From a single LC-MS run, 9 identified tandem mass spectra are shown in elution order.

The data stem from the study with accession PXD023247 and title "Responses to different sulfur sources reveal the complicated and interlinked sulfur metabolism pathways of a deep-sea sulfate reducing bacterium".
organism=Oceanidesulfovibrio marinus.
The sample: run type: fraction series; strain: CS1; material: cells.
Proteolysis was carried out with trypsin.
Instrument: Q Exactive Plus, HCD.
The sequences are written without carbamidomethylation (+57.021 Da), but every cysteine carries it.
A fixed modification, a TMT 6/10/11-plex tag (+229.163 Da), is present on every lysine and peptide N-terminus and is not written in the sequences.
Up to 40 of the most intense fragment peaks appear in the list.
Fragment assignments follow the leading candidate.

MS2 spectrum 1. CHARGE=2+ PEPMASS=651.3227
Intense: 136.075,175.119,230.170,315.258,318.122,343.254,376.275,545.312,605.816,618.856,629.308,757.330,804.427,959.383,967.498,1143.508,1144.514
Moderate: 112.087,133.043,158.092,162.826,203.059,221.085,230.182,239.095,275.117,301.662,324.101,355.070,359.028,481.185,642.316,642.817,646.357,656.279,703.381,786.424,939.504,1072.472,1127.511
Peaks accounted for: y1 175.119; y5 656.279; y6 757.330; y8 959.383; b1 343.254; b3 545.312; b4 646.357; b5 703.381; b6 804.427; b7 967.498; b8 1127.511; y1-NH3 158.092; y2-NH3 318.122; y3-NH3 481.185; b6-H2O 786.424; a1 315.258; p-H2O++ 642.316; p-NH3++ 642.817; int YC 324.101; R-NH3 immonium 112.087; C(cam) immonium 133.043; Y immonium 136.075; whole tag 230.170
Interpretation: LSDTGTYCR
How sure: high, 99%
Other contenders: none in contention

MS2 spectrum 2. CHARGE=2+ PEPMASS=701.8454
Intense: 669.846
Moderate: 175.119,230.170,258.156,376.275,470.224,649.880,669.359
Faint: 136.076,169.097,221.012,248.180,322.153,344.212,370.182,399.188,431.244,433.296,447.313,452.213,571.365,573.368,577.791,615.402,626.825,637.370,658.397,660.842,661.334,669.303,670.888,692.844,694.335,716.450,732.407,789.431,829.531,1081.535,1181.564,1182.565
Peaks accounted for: y1 175.119; y2 322.153; b1 344.212; b2 431.244; b5 732.407; b6 789.431; b8 1081.535; y2-CH4SO 258.156; p-CH4SO++ 669.846; p-H2O++ 692.844; Y immonium 136.076; whole tag 230.170
Interpretation: NSSTLGYEM(ox)R
How sure: fairly high, 90%
Other contenders: none in contention

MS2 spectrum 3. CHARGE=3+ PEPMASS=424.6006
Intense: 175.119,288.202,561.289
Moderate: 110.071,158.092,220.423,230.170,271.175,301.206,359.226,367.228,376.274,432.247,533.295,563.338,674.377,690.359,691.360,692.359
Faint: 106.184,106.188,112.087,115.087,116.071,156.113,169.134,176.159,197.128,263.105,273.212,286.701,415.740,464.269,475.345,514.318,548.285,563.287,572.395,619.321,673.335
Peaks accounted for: y1 376.274; y2 475.345; y3 572.395; y3++ 286.701; b1 301.206; b2 464.269; b3 563.338; a1 273.212; H immonium 110.071; whole tag 230.170
Interpretation: AYVHPVK
How sure: fairly high, 90%
Other contenders: none in contention

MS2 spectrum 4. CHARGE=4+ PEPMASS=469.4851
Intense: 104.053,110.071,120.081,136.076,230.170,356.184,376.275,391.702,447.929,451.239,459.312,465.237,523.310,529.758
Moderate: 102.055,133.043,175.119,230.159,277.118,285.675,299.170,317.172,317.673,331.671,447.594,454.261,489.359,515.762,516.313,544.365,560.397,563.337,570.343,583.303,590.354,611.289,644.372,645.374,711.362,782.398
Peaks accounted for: y1 376.275; y2 523.310; b2 454.261; b3 583.303; b4 711.362; b4++ 356.184; b5 782.398; b5++ 391.702; b6++ 465.237; b7++ 529.758; b8++ 611.289; y2-CH4SO 459.312; y3-CH4SO 590.354; int FE 277.118; E immonium 102.055; M immonium 104.053; H immonium 110.071; F immonium 120.081; Y immonium 136.076; whole tag 230.170
Interpretation: SHEQAFEYMM(ox)K
How sure: high, 98%
Other contenders: none in contention

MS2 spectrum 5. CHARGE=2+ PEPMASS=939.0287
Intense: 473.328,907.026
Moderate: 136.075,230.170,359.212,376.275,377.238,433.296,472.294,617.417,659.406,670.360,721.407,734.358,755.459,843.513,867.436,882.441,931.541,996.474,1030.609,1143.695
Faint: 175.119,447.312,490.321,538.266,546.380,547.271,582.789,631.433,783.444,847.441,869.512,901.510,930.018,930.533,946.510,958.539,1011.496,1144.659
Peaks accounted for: y2 433.296; y3 546.380; y4 617.417; y8 931.541; y9 1030.609; y10 1143.695; b1 359.212; b2 472.294; b4 734.358; b5 847.441; b6 946.510; b13++ 901.510; b4-CH4SO 670.360; b5-CH4SO 783.444; p-CH4SO++ 907.026; p-H2O++ 930.018; whole tag 230.170
Interpretation: ELM(ox)DIVGGAEALKG
How sure: high, 99%
Other contenders: none in contention
Another precursor seems to contribute: GATYVSDSTASAYGISVDPDALAK, charge 3, m/z 939.83; its peaks: y1 376.275; y2 447.312; y4 631.433; b5 721.407; y6 843.513; y7 958.539

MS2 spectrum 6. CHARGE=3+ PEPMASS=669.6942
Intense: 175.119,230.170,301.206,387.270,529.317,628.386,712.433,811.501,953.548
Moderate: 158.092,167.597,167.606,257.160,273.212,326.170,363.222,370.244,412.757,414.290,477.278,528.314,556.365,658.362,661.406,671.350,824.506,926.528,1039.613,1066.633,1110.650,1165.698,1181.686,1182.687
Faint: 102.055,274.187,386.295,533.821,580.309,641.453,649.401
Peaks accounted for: y1 175.119; y4 580.309; b3 529.317; b4 658.362; y1-NH3 158.092; E immonium 102.055; whole tag 230.170
Interpretation: GELEITDLNNVYLER
How sure: fairly high, 90%
Other contenders: none in contention
Another precursor seems to contribute: ALDVPVELVR, charge 2, m/z 670.41; its peaks: y2 274.187; y3 387.270; b2 414.290; b4 628.386; y6 712.433; y7 811.501; b6 824.506; y8 926.528; b7 953.548; y9 1039.613; b8 1066.633; b9 1165.698

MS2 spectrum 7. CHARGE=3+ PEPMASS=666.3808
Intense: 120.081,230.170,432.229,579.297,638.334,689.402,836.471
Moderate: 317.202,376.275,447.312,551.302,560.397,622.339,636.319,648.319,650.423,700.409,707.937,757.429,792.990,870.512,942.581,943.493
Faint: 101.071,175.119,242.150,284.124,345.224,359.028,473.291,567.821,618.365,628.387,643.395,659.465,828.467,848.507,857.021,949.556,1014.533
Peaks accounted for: y1 175.119; y3 345.224; y7 700.409; y8 828.467; y9 943.493; y10 1014.533; b4 628.387; b5 757.429; b6 870.512; Q immonium 101.071; whole tag 230.170
Interpretation: LVADELLADQGNALGIR
How sure: fairly high, 90%
Other contenders: none in contention
Another precursor seems to contribute: TLSSAFLQGIDKPADVLAK, charge 4, m/z 666.15; its peaks: y1 376.275; y2 447.312; y3 560.397; b4 618.365; y4 659.465; b5 689.402; b6 836.471; y7 942.581; b7 949.556

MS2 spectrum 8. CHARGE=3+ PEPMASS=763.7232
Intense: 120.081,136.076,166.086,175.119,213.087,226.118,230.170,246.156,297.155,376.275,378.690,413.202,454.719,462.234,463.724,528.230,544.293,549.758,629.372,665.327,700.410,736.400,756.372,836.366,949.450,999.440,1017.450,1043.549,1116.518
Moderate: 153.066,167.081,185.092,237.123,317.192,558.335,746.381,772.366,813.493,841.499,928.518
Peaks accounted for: y1 175.119; y2 246.156; y3 317.192; y5 558.335; y6 629.372; y7 700.410; y8 813.493; y9 928.518; y10 1043.549; b6 836.366; b7 949.450; b6-CH4SO 772.366; int SDLP 413.202; int PSLDD 528.230; whole tag 230.170
Interpretation: EM(ox)GASDLPSLDDLAAQIAAR
How sure: high, 99%
Other contenders: none in contention

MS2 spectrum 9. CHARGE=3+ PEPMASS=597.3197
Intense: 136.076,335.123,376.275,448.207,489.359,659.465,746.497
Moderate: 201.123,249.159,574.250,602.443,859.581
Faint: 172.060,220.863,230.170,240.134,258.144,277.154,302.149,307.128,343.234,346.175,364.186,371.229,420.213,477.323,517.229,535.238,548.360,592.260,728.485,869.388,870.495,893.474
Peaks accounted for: y1 376.275; y2 477.323; y3 548.360; b5 869.388; whole tag 230.170
Interpretation: DFFDDLM(ox)LATK
How sure: fairly high, 90%
Other contenders: none in contention